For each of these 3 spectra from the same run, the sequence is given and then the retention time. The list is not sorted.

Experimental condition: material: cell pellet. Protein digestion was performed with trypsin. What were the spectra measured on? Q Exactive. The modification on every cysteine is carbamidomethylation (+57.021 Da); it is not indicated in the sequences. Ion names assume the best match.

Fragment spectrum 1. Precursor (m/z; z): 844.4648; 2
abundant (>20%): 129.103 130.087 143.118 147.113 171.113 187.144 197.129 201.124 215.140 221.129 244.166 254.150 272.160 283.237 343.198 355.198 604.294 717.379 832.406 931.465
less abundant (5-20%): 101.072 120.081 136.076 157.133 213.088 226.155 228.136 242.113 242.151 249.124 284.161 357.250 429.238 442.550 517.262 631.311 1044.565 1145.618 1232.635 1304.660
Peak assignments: 129.103 y1-H2O | 130.087 y1-NH3 | 143.118 GL-CO internal | 147.113 y1 | 171.113 GL internal | 187.144 a2 | 197.129 b2-H2O | 201.124 IS internal | 215.140 b2 | 226.155 y2-H2O | 242.151 GLA internal | 244.166 y2 | 254.150 b3-H2O | 272.160 b3 | 343.198 TGLA internal | 355.198 y3-H2O | 429.238 TIVD internal | 517.262 y5 | 604.294 y6 | 717.379 y7 | 832.406 y8 | 931.465 y9 | 1044.565 y10 | 1145.618 y11 | 1232.635 y12
Proposed peptides:
  ITGLASTIVDISGSEPK [0.98]
Recorded at 59.5 min

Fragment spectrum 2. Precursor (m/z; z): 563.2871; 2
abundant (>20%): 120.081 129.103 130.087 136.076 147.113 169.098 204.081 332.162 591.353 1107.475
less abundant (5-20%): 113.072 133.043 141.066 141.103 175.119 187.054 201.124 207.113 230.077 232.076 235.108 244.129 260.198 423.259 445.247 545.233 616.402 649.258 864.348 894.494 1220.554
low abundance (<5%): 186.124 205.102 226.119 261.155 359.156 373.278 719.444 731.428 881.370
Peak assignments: 129.103 y1-H2O | 130.087 y1-NH3 | 133.043 a1 | 136.076 imm Y | 147.113 y1 | 204.081 a2 | 226.119 SGV-H2O internal | 232.076 b2 | 244.129 SGV internal | 260.198 y2 | 359.156 DSGV internal | 373.278 y3 | 616.402 y6 | 731.428 y7 | 894.494 y8
Proposed peptides:
  CAYDSGVLIK [0.99]
Apparently also in the isolation window: FDDRDSAGKDINSIKPAYLK [z=4] - 423.259 y3 | 591.353 y5 | 649.258 b5 | 719.444 y6 | 864.348 b8 | 1107.475 b10 | 1220.554 b11
Recorded at 40.1 min

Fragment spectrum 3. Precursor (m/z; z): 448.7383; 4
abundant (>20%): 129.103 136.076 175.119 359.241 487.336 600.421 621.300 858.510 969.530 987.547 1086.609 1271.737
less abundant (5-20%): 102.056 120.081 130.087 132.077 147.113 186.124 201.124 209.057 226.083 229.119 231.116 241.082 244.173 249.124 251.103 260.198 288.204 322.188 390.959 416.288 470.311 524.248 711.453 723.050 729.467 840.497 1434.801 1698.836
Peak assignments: 102.056 imm E | 136.076 imm Y | 175.119 y1 | 186.124 GK internal | 201.124 VE-CO internal | 226.083 b2-NH3 | 229.119 VE internal | 244.173 y4++ | 288.204 y2 | 359.241 y3 | 470.311 y4-NH3 | 487.336 y4 | 600.421 y5 | 711.453 y6-H2O | 729.467 y6 | 840.497 y7-H2O | 858.510 y7 | 969.530 y8-H2O | 987.547 y8 | 1086.609 y9 | 1271.737 y11 | 1434.801 y12
Proposed peptides:
  NQDYGKVEEEIKAIR [0.99]
Recorded at 43.6 min